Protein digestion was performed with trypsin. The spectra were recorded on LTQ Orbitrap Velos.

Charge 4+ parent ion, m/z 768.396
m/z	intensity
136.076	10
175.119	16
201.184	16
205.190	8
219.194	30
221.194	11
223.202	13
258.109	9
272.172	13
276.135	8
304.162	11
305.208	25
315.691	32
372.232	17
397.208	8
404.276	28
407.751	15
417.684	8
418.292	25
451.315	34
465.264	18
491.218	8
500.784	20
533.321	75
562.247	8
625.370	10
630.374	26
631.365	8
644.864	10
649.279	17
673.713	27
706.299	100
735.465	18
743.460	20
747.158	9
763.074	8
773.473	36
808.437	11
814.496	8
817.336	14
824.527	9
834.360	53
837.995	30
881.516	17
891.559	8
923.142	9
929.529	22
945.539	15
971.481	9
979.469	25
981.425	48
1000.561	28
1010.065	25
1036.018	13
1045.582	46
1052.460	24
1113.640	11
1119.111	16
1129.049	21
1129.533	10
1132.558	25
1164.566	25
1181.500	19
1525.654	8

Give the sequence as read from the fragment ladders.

Given a precursor m/z of 768.396 and a charge of 4+, the neutral mass equals 3069.555 Da.

y series read C-terminus first; origin at water plus a proton (19.018):
y1 175.119: +156.101 = R
y2 304.162: +129.043 = E
y4 562.247: +258.085 = possibly E + E
y5 649.279: +87.032 = S
y6 706.299: +57.020 = G
y7 834.360: +128.061 = Q
y8 981.425: +147.065 = F
y9 1052.460: +71.035 = A
y10 1181.500: +129.040 = E
Last y -> MH+ (whole peptide): 1889.06 = an unresolved gap

b series, N-terminal end first, starting from the mass of a proton (1.007):
b1 418.292: +417.285 = L/I with the terminal +304.21
b2 533.321: +115.029 = D
b3 630.374: +97.053 = P
b4 743.460: +113.086 = L/I
b5 814.496: +71.036 = A
b6 929.529: +115.033 = D
b7 1000.561: +71.032 = A
b8 1113.640: +113.079 = L/I

The complement of y 1181.500 lies 776.43 from b 1113.640: an unresolved gap

Result: (itraq8)-LDPLADAL[776.43 Da]EAFQGS[258.085 Da]ER, incomplete where a mass is shown. Read L as L or I.

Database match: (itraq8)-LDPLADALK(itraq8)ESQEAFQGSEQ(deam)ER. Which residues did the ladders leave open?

K(itraq8)ESQ weighs 776.434, for the gap of 776.43.
EQ(deam) weighs 258.085, for the gap of 258.085.
The peptide's calculated mass is 3069.572 Da.

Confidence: firm, 98%
Peak labels: {"y(1)": 175.119, "int. QE": 258.109, "int. FQ": 276.135, "y(2)": 304.162, "int. DPLA": 397.208, "y(7)++": 417.684, "b(1)": 418.292, "y(8)++": 491.218, "b(2)": 533.321, "y(4)": 562.247, "b(3)": 630.374, "y(5)": 649.279, "y(6)": 706.299, "b(4)": 743.460, "b(9)++": 773.473, "b(5)": 814.496, "y(7)-NH3": 817.336, "y(7)": 834.360, "b(10)++": 837.995, "b(11)++": 881.516, "b(6)": 929.529, "b(12)++": 945.539, "y(14)++": 979.469, "y(8)": 981.425, "b(7)": 1000.561, "b(13)++": 1010.065, "y(15)++": 1036.018, "b(14)++": 1045.582, "y(9)": 1052.460, "b(8)": 1113.640, "b(15)++": 1119.111, "y(17)++": 1129.049, "y(18)++": 1164.566, "y(10)": 1181.500, "y(13)": 1525.654}